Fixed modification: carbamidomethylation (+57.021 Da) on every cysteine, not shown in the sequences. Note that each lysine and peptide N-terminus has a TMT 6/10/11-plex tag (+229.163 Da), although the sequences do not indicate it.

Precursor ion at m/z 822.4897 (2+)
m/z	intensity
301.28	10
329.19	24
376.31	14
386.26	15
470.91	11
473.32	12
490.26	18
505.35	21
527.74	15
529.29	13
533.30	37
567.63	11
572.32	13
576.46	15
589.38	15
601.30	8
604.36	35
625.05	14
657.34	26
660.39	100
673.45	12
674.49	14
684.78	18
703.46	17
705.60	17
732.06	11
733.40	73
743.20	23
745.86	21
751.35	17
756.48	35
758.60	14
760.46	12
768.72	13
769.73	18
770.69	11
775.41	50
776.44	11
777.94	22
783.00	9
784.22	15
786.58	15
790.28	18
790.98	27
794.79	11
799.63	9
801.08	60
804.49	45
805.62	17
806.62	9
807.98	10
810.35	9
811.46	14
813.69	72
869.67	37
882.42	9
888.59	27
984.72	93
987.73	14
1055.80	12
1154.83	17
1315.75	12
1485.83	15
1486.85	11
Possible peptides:
- VAEQVLN(deam)AVNK (confident)
Theoretical neutral mass: 1642.9660 Da; Precursor mass error: -0.7 ppm; Intensity explained: 43%; Bond coverage: 9 of 10; Protein match: Retinoid-inducible serine carboxypeptidase (SCPEP1, Q9HB40); Residues: 233-243; Protein's organism: Homo sapiens; Order taken from the database: A2-E3
Identified fragments: 660.39 [y4+]; 984.72 [b7+]; 813.69 [precursor-H2O++]; 775.41 [y5+]; 869.67 [b6+]; 756.48 [b5+]; 888.59 [y6+]; 657.34 [b4+]; 329.19 [b1+]; 490.26 [y2+]; 1154.83 [b9+]; 589.38 [y3+]; 376.31 [y1+]; 987.73 [y7+]; 572.32 [y3-NH3+]; 529.29 [b3+]; 1315.75 [y10+]; 473.32 [y2-NH3+]; 776.44 [y5+ 13C]; 301.28 [a1+]

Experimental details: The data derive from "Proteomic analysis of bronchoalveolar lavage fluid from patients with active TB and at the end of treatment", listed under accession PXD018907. Taxon: Homo sapiens. Experimental condition: material: bronchoalveolar lavage fluid supernatant; mixed groups: active TB pretreatment and end of treatment in one TMT set; extract: albumin and IgG depleted, C18 StageTip fractionated peptides; fraction: fraction 3. The digestion used trypsin. The instrument was Orbitrap Fusion Lumos, and the fragmentation method was CID. The fragment scans are low resolution (about ±0.5 m/z).